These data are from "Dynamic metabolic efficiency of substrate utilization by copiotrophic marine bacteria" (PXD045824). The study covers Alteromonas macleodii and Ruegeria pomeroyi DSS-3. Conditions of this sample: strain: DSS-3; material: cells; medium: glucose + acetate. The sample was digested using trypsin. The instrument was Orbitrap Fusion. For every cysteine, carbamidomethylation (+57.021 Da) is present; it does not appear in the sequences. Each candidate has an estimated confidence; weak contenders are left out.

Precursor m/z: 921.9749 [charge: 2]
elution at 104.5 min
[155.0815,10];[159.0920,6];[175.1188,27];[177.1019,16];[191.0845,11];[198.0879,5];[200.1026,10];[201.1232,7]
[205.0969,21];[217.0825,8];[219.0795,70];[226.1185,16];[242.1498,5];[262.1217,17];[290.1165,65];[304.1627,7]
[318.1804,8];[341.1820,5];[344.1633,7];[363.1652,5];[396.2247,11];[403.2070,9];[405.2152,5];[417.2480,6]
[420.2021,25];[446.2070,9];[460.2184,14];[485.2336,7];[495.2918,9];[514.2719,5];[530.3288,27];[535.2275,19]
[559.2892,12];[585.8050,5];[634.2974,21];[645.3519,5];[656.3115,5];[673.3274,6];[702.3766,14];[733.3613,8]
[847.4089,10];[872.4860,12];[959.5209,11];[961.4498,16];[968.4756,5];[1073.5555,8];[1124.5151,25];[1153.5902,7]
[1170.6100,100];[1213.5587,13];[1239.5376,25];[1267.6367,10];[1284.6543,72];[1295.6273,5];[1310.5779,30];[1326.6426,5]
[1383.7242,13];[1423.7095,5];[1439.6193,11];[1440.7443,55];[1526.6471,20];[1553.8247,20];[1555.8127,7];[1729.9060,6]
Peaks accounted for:
y1 +R 175.12
y2 +E 304.16
y3 +L 417.25
y4 +L 530.33
y5 +D 645.35
y6 +G 702.38
y8 +GL 872.49
y9 +S 959.52
y10 +N 1073.56
y11 +P 1170.61
y11++ 585.81
y12 +N 1284.65
y13 +V 1383.72
y14 +G 1440.74
y15 +L 1553.82
b2 +M[+15.9949]A 219.08
b3 +A 290.12
b5 +LG 460.22
b6 +V 559.29
b7 +N 673.33
y11-NH3 1153.59
y12-NH3 1267.64
y14-NH3 1423.71
b2-CH4SO 155.08
b3-CH4SO 226.12
b5-CH4SO 396.22
b6-CH4SO 495.29
b7-NH3 656.31
a2 191.08
a3 262.12
internal ALG 242.15
ID: M[+15.9949]AALGVNPNSGLGDLLER
ID confidence: 0.99
PTMs: oxidation on M1
Elemental formula: C77H131N23O27S
Error: +2.5 ppm
Explained intensity: 63%
Backbone bonds with an ion: 15 of 17
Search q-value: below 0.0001
Source protein: Isocitrate dehydrogenase [NADP] (icd, Q5LKR6)
Protein's organism: Ruegeria pomeroyi
Stretches of unproven order: M1-A2, G11-L12
Further peaks fit a co-eluting peptide: GFLSEADYNNVVDNMR [z=2] - b2 205.10, b3 318.18, b4 405.22, y3 420.20, y4 535.23, y5 634.30, y6 733.36, y7 847.41, y8 961.45, y9 1124.52, y10 1239.54, y11 1310.58, y12 1439.62, y13 1526.65